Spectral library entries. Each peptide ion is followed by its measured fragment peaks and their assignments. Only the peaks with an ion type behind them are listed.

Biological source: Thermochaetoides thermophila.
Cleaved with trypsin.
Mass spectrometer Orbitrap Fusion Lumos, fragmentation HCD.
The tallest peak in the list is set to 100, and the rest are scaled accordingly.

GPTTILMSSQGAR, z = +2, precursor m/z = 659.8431
203.102 4 internal-TT
228.134 7 a3
238.119 8 b3-H2O
256.129 8 b3
303.177 4 y3
339.166 18 b4-H2O
431.236 4 y4
442.266 8 a5
452.251 8 b5-H2O
470.262 4 b5
518.267 9 y5
605.300 25 y6
736.340 55 y7
849.424 100 y8
962.510 26 y9
1063.553 19 y10
1164.605 7 y11
How sure: high

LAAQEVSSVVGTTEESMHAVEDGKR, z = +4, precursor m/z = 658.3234
185.128 15 b2
200.103 7 internal-AQ
256.165 4 b3
258.108 6 internal-QE
329.146 6 internal-AQE
357.177 4 internal-QEV
360.235 24 y3
400.183 4 internal-AAQE
428.214 4 internal-AQEV
456.238 6 y8^2+
475.262 7 y4
513.267 12 b5
565.274 7 y10^2+
604.305 13 y5
612.334 11 b6
620.790 4 y11-H2O^2+
629.796 12 y11^2+
681.356 9 b7-H2O
685.311 6 y12-H2O^2+
694.317 19 y12^2+
703.373 13 y6
735.837 4 y13-H2O^2+
744.840 29 y13^2+
768.388 20 b8-H2O
774.410 26 y7
786.393 8 b8
795.364 22 y14^2+
814.869 30 y15-H2O^2+
823.875 100 y15^2+
864.404 23 y16-H2O^2+
867.456 14 b9-H2O
873.409 43 y16^2+
885.467 7 b9
911.469 27 y8
1000.969 6 y19-H2O^2+
1009.974 8 y19^2+
1042.509 9 y9
1129.540 12 y10
1258.582 7 y11
1387.615 4 y12
How sure: high